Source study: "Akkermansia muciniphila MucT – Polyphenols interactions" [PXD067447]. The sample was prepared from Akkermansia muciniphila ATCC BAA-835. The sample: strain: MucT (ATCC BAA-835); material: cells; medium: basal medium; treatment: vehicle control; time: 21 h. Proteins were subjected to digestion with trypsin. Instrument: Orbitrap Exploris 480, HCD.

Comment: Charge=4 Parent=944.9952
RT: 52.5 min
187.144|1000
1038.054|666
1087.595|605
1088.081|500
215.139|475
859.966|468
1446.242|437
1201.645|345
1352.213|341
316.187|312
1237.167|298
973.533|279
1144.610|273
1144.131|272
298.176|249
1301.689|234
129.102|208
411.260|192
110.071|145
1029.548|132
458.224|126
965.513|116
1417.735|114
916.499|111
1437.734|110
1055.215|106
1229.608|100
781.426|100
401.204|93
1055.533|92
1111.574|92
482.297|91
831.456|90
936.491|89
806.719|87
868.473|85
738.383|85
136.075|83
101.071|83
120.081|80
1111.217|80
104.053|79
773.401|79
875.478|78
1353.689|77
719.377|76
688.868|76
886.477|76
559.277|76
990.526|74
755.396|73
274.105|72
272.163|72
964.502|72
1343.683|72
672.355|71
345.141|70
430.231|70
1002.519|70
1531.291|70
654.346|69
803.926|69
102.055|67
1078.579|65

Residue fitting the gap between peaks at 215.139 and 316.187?
The difference is 101.048, which corresponds to threonine (T), residue mass 101.048.

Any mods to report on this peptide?
No, none to report.

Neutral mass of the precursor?
3775.952 Da, where the mass equals 4 times (m/z − 1.00728).

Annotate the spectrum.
[(738.383, "y6"), (688.868, "y12 2+"), (831.456, "y15 2+"), (859.966, "y16 2+"), (916.499, "y17 2+"), (973.533, "y18 2+"), (1038.054, "y19 2+"), (1087.595, "y20 2+"), (1144.131, "y21 2+"), (1201.645, "y22 2+"), (1237.167, "y23 2+"), (1301.689, "y24 2+"), (1352.213, "y25 2+"), (1417.735, "y26 2+"), (1446.242, "y27 2+"), (964.502, "y27 3+"), (1531.291, "y29 2+"), (215.139, "b2"), (316.187, "b3"), (773.401, "b8"), (886.477, "b9"), (129.102, "y1-H2O"), (1078.579, "y9-NH3"), (1029.548, "y19-NH3 2+"), (1343.683, "y25-NH3 2+"), (1437.734, "y27-NH3 2+"), (298.176, "b3-H2O"), (411.260, "b4-H2O"), (482.297, "b5-H2O"), (755.396, "b8-H2O"), (868.473, "b9-H2O"), (187.144, "a2"), (272.163, "int. TGI"), (274.105, "int. DTG"), (345.141, "int. ADTG"), (401.204, "int. TIAD"), (102.055, "Imm-E"), (104.053, "Imm-M"), (110.071, "Imm-H"), (120.081, "Imm-F")]

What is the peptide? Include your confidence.
1. TITIADTGIGMTEADLVENLGTIAHSGTKKFMEALK, 0.99

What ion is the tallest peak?
Peak m/z 187.144 -> a2: the first 2 residues (TI), charge 1+, minus CO.

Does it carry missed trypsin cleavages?
Yes: after K29 and K30 (2 in all).

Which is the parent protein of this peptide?
Chaperone protein HtpG (htpG, B2UP42), residues 74 to 109.